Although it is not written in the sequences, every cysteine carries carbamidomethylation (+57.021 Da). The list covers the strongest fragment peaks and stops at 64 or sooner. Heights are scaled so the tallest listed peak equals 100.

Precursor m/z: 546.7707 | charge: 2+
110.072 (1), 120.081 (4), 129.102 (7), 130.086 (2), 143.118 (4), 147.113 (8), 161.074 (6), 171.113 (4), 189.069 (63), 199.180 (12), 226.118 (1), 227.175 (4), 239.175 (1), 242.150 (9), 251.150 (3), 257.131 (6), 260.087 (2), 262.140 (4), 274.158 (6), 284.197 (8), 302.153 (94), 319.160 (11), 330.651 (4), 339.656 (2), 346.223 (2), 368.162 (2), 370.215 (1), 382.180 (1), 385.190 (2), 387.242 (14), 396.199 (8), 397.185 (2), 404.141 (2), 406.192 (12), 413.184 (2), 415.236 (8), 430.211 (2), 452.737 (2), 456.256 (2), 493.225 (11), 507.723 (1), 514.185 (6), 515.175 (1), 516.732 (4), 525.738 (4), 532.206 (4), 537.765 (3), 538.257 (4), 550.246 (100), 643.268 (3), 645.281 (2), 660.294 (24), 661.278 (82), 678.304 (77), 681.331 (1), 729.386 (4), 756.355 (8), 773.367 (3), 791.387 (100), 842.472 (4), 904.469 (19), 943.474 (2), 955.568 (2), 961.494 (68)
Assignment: MGLLQGSSGDK
Reliability: 0.99
Modified residues: none; Molecular formula: C44H77N13O17S; Calculated mass: 1091.5281 Da; Precursor error: -1.2 ppm; Cleavages seen: 10 of 10; From protein: Cell surface glycoprotein MUC18 (MCAM, P43121); Order taken from the database: none
Fragment annotation: 129.102 [y1-H2O], 130.086 [y1-NH3], 143.118 [internal-GL-CO], 147.113 [y1], 161.074 [a2], 171.113 [internal-GL], 189.069 [b2], 199.180 [internal-LL-CO], 227.175 [internal-LL], 242.150 [internal-LQ], 260.087 [internal-SGD], 262.140 [y2], 274.158 [a3], 284.197 [internal-GLL], 302.153 [b3], 319.160 [y3], 330.651 [y7-H2O 2+], 339.656 [y7 2+], 387.242 [a4], 396.199 [y8 2+], 406.192 [y4], 415.236 [b4], 452.737 [y9 2+], 493.225 [y5], 537.765 [precursor-H2O 2+], 538.257 [precursor-NH3 2+], 550.246 [y6], 660.294 [y7-H2O], 661.278 [y7-NH3], 678.304 [y7], 791.387 [y8], 904.469 [y9], 943.474 [y10-H2O], 961.494 [y10]

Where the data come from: Source organism: Homo sapiens. The technique used to fragment the peptides was HCD.